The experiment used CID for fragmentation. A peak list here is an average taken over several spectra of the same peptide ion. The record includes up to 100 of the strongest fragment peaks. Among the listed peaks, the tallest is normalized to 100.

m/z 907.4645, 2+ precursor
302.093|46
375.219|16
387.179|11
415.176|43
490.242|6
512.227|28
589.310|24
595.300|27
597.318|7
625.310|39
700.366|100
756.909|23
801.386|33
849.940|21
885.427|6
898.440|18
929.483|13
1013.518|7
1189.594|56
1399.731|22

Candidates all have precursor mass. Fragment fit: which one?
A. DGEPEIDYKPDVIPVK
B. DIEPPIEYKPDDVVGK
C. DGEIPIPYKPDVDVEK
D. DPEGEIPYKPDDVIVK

C - DGEIPIPYKPDVDVEK. The matched b and y ions number 3 for A, 1 for B, 17 for C and 1 for D.

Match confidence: 99%
Ion assignments: 302.093 (b3+); 375.219 (y3+); 387.179 (a4+); 415.176 (b4+); 490.242 (y4+); 512.227 (b5+); 589.310 (y5+); 595.300 (y10++); 597.318 (a6+); 625.310 (b6+); 700.366 (y12++); 756.909 (y13++); 801.386 (y7+); 849.940 (y15++); 885.427 (b8+); 898.440 (parent-H2O++); 929.483 (y8+); 1013.518 (b9+); 1189.594 (y10+); 1399.731 (y12+)